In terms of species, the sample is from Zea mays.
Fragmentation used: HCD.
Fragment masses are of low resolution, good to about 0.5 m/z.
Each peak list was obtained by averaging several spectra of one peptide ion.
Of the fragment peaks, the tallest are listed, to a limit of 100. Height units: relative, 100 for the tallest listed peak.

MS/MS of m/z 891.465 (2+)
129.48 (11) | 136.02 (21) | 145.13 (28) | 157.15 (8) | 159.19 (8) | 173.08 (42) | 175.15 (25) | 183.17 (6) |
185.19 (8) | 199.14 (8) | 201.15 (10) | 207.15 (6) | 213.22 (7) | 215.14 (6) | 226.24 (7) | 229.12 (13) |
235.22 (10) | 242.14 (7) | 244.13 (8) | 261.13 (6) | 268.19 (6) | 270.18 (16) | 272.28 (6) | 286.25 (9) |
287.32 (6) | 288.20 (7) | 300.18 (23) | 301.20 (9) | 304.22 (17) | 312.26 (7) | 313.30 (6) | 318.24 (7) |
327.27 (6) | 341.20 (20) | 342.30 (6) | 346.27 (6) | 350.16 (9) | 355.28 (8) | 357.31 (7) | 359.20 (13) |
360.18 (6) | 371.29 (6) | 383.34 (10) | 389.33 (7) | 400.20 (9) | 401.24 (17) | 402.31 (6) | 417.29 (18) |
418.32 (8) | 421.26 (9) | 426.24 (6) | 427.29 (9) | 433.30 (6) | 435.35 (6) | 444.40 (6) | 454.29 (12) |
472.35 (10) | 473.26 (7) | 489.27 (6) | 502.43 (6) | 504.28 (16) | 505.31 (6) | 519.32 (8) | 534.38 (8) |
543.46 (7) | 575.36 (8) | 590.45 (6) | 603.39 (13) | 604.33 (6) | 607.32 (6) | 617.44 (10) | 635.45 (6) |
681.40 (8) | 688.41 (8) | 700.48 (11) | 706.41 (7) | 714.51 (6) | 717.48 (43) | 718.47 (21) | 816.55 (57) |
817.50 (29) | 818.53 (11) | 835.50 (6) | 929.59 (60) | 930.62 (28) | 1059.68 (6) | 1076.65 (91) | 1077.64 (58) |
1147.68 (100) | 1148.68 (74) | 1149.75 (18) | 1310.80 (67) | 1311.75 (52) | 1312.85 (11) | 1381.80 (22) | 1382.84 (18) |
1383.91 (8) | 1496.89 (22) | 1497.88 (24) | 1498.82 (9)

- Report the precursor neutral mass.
  Using (m/z − 1.00728) × 2, the mass is 1780.915 Da.

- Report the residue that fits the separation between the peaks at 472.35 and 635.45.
  The gap amounts to 163.10; the matching residue is tyrosine (Y) at residue mass 163.06.

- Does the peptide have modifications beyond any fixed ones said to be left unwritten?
  No, none.

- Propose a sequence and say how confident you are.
  1. TALDAYAFLVNWLER (99%)

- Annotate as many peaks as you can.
  175.15	y1
304.22	y2
417.29	y3
603.39	y4
717.48	y5
816.55	y6
929.59	y7
1076.65	y8
1147.68	y9
1310.80	y10
1381.80	y11
1496.89	y12
173.08	b2
286.25	b3
401.24	b4
472.35	b5
635.45	b6
706.41	b7
157.15	y1-H2O
400.20	y3-NH3
700.48	y5-NH3
1059.68	y8-NH3
268.19	b3-H2O
383.34	b4-H2O
454.29	b5-H2O
617.44	b6-H2O
688.41	b7-H2O
835.50	b8-H2O
145.13	a2
444.40	a5
607.32	a6
136.02	immonium Y
159.19	immonium W
402.31	b4 13C
604.33	y4 13C
718.47	y5 13C
817.50	y6 13C
930.62	y7 13C
1077.64	y8 13C
1148.68	y9 13C
1311.75	y10 13C
1382.84	y11 13C
1497.88	y12 13C

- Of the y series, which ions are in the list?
  y1, y2, y3, y4, y5, y6, y7, y8, y9, y10, y11 and y12.

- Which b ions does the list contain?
  b2, b3, b4, b5, b6 and b7.

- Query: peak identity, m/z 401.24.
  You are looking at b4 at m/z 401.24, which corresponds to the first 4 residues (TALD), charge 1+.

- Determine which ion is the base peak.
  The ion at m/z 1147.68 is y9, corresponding to the last 9 residues (AFLVNWLER), charge 1+.